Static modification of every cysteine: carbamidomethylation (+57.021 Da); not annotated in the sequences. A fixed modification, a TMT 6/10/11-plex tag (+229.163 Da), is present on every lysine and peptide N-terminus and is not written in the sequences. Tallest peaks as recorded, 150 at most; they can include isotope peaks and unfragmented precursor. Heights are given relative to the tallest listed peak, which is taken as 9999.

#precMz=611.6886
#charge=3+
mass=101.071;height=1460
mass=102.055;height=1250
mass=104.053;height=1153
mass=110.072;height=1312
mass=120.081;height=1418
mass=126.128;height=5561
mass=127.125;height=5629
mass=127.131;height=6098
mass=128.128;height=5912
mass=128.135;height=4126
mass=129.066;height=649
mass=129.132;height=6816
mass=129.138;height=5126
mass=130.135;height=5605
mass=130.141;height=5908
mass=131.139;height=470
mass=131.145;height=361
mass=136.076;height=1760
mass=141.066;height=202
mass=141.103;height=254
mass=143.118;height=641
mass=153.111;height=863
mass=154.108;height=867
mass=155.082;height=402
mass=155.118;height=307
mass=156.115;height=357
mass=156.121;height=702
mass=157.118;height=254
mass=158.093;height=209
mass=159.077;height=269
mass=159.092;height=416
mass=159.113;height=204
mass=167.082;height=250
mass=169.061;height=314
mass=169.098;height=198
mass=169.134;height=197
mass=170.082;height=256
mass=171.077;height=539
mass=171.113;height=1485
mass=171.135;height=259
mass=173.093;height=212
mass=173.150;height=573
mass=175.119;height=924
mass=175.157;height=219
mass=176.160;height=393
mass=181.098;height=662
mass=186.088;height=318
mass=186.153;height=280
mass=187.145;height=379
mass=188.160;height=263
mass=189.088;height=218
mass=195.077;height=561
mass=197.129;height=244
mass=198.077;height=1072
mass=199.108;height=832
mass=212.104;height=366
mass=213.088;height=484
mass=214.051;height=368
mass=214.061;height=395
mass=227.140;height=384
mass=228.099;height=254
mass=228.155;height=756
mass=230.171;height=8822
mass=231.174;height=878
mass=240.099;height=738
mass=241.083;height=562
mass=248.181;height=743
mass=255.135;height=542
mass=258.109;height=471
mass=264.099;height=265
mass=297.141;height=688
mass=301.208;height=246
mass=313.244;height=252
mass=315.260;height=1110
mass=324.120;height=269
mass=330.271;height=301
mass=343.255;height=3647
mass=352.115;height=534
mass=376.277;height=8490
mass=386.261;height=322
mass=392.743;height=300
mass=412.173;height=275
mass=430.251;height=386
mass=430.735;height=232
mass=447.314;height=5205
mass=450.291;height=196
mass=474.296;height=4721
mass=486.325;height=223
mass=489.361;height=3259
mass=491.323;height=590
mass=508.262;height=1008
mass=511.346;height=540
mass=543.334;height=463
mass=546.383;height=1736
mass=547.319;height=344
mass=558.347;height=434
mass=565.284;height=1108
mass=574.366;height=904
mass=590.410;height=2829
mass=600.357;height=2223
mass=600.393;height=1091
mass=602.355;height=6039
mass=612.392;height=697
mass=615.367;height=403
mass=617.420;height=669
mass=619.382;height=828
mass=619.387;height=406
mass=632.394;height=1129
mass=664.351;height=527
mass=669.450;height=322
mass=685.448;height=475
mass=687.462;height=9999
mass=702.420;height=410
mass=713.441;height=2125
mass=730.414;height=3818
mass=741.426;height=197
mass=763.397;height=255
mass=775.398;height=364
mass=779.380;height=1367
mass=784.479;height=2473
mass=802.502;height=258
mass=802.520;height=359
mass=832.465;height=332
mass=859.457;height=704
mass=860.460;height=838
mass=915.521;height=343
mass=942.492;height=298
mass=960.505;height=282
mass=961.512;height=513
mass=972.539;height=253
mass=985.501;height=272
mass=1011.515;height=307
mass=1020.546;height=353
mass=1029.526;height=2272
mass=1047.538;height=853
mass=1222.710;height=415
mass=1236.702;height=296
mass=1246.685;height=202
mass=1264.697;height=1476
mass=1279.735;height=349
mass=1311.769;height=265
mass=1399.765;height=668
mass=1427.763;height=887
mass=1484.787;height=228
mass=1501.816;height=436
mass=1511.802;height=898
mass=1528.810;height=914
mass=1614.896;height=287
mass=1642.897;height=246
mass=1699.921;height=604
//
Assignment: IMQQETSVPTLK
ID confidence: firm, 99%
Could also be: none in contention
Mods: only the fixed ones
Chemical formula: C75[13C]8H143N17[15N]2O24S
Calculated monoisotopic mass: 1832.0483 Da
Intensity explained: 65%
Backbone bonds with an ion: 11 of 11
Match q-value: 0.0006
Organism: Homo sapiens
Stretches of unproven order: none
Peaks accounted for: [(687.462, "y4"), (230.171, "cleaved tag"), (376.277, "y1"), (129.132, "reporter ion"), (127.131, "reporter ion"), (602.355, "b3"), (128.128, "reporter ion"), (130.141, "reporter ion"), (127.125, "reporter ion"), (130.135, "reporter ion"), (126.128, "reporter ion"), (129.138, "reporter ion"), (474.296, "b2"), (128.135, "reporter ion"), (730.414, "b4"), (343.255, "b1"), (489.361, "y2"), (590.410, "y3"), (1029.526, "b7-H2O"), (171.113, "internal PT-CO"), (101.071, "imm(Q)"), (102.055, "imm(E)"), (104.053, "imm(M)"), (315.260, "a1"), (574.366, "a3"), (231.174, "cleaved tag isotope"), (1047.538, "b7"), (199.108, "internal PT"), (240.099, "internal QE-H2O"), (859.457, "b5"), (181.098, "internal PT-H2O"), (171.077, "internal TS-H2O"), (258.109, "internal QE"), (131.139, "reporter ion"), (702.420, "a4"), (131.145, "reporter ion"), (669.450, "y4-H2O"), (942.492, "b6-H2O"), (960.505, "b6"), (197.129, "internal VP"), (189.088, "internal TS"), (169.134, "internal VP-CO")]

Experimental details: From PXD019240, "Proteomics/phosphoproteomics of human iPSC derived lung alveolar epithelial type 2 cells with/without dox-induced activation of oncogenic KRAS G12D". The sample was prepared from Homo sapiens. The sample: strain: iPSC line with NKX2-1 GFP and SFTPC tdTomato reporters; material: iPSC-derived alveolar epithelial type 2 cells; genotype: doxycycline-inducible KRAS G12D in AAVS1; extract: whole proteome; tmt mix: doxycycline vs vehicle. The peptides result from digestion with trypsin. MS used: Q Exactive HF-X. The peak lists were processed by MaxQuant, which moves fragments of known charge to their 1+ m/z.